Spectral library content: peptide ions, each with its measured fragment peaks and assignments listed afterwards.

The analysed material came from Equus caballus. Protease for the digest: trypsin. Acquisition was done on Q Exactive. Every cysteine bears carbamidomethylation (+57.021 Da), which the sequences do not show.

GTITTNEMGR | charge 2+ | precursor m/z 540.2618
* 101.071: 28
* 110.072: 4
* 113.071: 4
* 116.017: 13
* 120.081: 89
* 128.071: 7
* 129.102: 62
* 130.086: 44
* 131.081: 16 (a2)
* 133.043: 48
* 136.076: 18
* 141.066: 13 (b2-H2O)
* 147.113: 52
* 153.102: 5
* 159.076: 13 (b2)
* 165.102: 5
* 175.119: 18 (y1)
* 177.102: 17
* 181.097: 4
* 186.087: 21
* 187.144: 20
* 198.124: 4
* 199.108: 31
* 215.139: 20
* 216.134: 35
* 232.140: 6 (y2)
* 246.124: 7
* 247.107: 47
* 254.149: 26 (b3-H2O)
* 264.134: 4
* 271.121: 4
* 272.171: 6
* 274.118: 6
* 274.187: 8
* 275.102: 13
* 284.747: 4
* 289.133: 11
* 290.116: 7
* 301.059: 6
* 307.143: 91
* 363.181: 21 (y3)
* 365.127: 6
* 373.209: 7 (b4)
* 386.673: 6
* 392.676: 67
* 420.222: 12
* 454.212: 16
* 462.325: 4
* 492.221: 14 (y4)
* 511.233: 75
* 513.230: 4
* 515.219: 7
* 563.877: 4
* 606.266: 34 (y5)
* 616.762: 7
* 692.303: 5
* 707.314: 63 (y6)
* 731.309: 4
* 793.346: 7
* 808.289: 6
* 808.361: 100 (y7)
* 865.445: 4
* 921.443: 15 (y8)
* 1043.020: 4
Estimated probability: 99%

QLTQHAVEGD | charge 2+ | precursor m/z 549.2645
* 101.071: 11 (a1)
* 102.055: 13 (Imm-E)
* 110.071: 20 (Imm-H)
* 116.034: 7 (y1-H2O)
* 134.044: 100 (y1)
* 136.075: 10
* 141.065: 8
* 143.117: 5
* 169.060: 11 (internal-EG-H2O)
* 173.055: 9 (y2-H2O)
* 186.087: 14
* 187.071: 9 (internal-EG)
* 191.066: 61 (y2)
* 196.144: 10
* 197.128: 29
* 201.122: 6 (internal-VE-CO)
* 209.103: 10 (internal-HA)
* 214.154: 32 (a2)
* 221.076: 5
* 224.139: 7 (b2-H2O)
* 225.123: 8 (b2-NH3)
* 229.118: 11 (internal-VE)
* 239.094: 14
* 242.149: 6 (b2)
* 249.159: 8
* 255.144: 9
* 272.171: 6
* 281.657: 5
* 284.087: 6
* 295.655: 33 (b5-H2O^2)
* 302.097: 25 (y3-H2O)
* 317.176: 5
* 320.108: 8 (y3)
* 331.173: 65 (b6-H2O^2)
* 340.178: 6 (b6^2)
* 358.197: 5
* 366.709: 7
* 367.172: 9 (internal-TQH)
* 367.202: 8
* 380.707: 20 (b7-H2O^2)
* 437.213: 7 (internal-HAVE)
* 438.208: 10 (internal-TQHA)
* 445.228: 22 (b8-H2O^2)
* 453.244: 7 (b4-H2O)
* 473.739: 5 (b9-H2O^2)
* 531.253: 6
* 537.275: 9
* 540.256: 13 (precursor-H2O^2)
* 563.291: 9
* 590.303: 10 (b5-H2O)
* 591.286: 24 (b5-NH3)
* 627.268: 6 (y6)
* 661.340: 16 (b6-H2O)
* 662.323: 41 (b6-NH3)
* 666.318: 6
* 679.350: 7 (b6)
* 746.349: 6
* 760.411: 8 (b7-H2O)
* 761.392: 28 (b7-NH3)
* 778.422: 7 (b7)
* 811.340: 6
* 824.351: 6
* 856.375: 10 (y8)
* 890.434: 15 (b8-NH3)
Estimated probability: 99%

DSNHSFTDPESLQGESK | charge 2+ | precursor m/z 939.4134
* 101.071: 3 (Imm-Q)
* 110.071: 34 (Imm-H)
* 129.102: 19 (y1-H2O)
* 138.055: 4
* 147.112: 5 (y1)
* 204.087: 6
* 216.134: 4 (y2-H2O)
* 225.097: 3 (internal-HS)
* 227.102: 4 (internal-PE)
* 234.144: 42 (y2)
* 252.109: 4 (internal-NH)
* 274.186: 5
* 310.223: 3
* 314.134: 3 (internal-TDP)
* 343.197: 5
* 363.188: 5 (y3)
* 416.186: 3
* 420.208: 28 (y4)
* 426.173: 40 (a4)
* 454.167: 43 (b4)
* 496.179: 3
* 513.203: 6 (a5)
* 523.188: 6 (b5-H2O)
* 530.258: 6 (y5-H2O)
* 531.239: 4 (y5-NH3)
* 536.368: 4
* 541.199: 35 (b5)
* 548.265: 24 (y5)
* 548.333: 4
* 588.239: 4
* 600.232: 3 (b11-H2O^2)
* 657.278: 3
* 661.351: 4 (y6)
* 670.257: 16 (b6-H2O)
* 688.266: 11 (b6)
* 748.381: 15 (y7)
* 758.318: 4 (b14^2)
* 772.352: 4 (y14-H2O^2)
* 781.357: 18 (y14^2)
* 789.313: 16 (b7)
* 805.862: 12
* 838.381: 4 (y15^2)
* 881.893: 6 (y16^2)
* 886.332: 12 (b8-H2O)
* 887.315: 4 (b8-NH3)
* 904.341: 74 (b8)
* 921.886: 4
* 930.404: 27 (precursor-H2O^2)
* 930.895: 40 (precursor-NH3^2)
* 956.464: 4 (y9-H2O)
* 974.477: 100 (y9)
* 1089.500: 18 (y10)
* 1185.877: 3
* 1190.549: 18 (y11)
* 1210.625: 4
* 1296.646: 4
* 1330.550: 4 (b12)
* 1337.623: 24 (y12)
* 1338.610: 12
* 1351.623: 5
* 1424.650: 33 (y13)
* 1458.593: 4
* 1644.657: 10
* 1864.964: 4
Estimated probability: 99%

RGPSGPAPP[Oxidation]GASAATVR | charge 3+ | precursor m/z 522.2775
* 112.087: 1 (Imm-R-NH3)
* 114.055: 2
* 116.071: 4
* 120.081: 2
* 129.102: 2
* 131.081: 2 (internal-AS-CO)
* 142.050: 2
* 143.081: 2 (internal-AA)
* 143.118: 2
* 157.108: 2 (y1-H2O)
* 158.092: 2 (y1-NH3)
* 159.076: 2 (internal-AS)
* 171.076: 6 (internal-P[Oxidation]G)
* 175.119: 9 (y1)
* 197.103: 2 (b2-NH3)
* 211.107: 2 (internal-PP[Oxidation])
* 242.113: 4 (internal-GPS)
* 247.107: 2
* 257.160: 1 (y2-NH3)
* 268.129: 6 (internal-PP[Oxidation]G)
* 274.187: 2 (y2)
* 276.647: 9 (b6^2)
* 298.168: 2
* 303.161: 2 (b7-H2O^2)
* 307.142: 2
* 311.134: 2
* 311.170: 1
* 312.165: 4 (b7^2)
* 329.145: 2 (internal-P[Oxidation]GAS)
* 339.165: 3 (internal-PSGP)
* 360.692: 6 (b8^2)
* 375.234: 3 (y3)
* 392.676: 2
* 400.182: 2 (internal-P[Oxidation]GASA)
* 408.186: 2
* 414.221: 2 (y9-H2O^2)
* 423.227: 33 (y9^2)
* 427.240: 3 (a5)
* 437.225: 2 (b5-H2O)
* 445.728: 2 (b10^2)
* 446.271: 10 (y4)
* 455.235: 42 (b5)
* 462.748: 2 (y10-H2O^2)
* 471.753: 65 (y10^2)
* 481.248: 2 (b11^2)
* 511.232: 2
* 516.609: 2
* 517.308: 9 (y5)
* 551.304: 2
* 552.287: 4 (b6)
* 577.320: 2
* 578.303: 5
* 595.330: 69 (a7)
* 604.340: 15 (y6)
* 605.308: 1 (b7-H2O)
* 623.325: 100 (b7)
* 675.377: 7 (y7)
* 732.399: 17 (y8)
* 827.433: 4 (y9-H2O)
* 845.446: 81 (y9)
* 890.446: 3 (b10)
* 942.499: 13 (y10)
* 961.483: 2 (b11)
* 1013.537: 2 (y11)
Estimated probability: 90%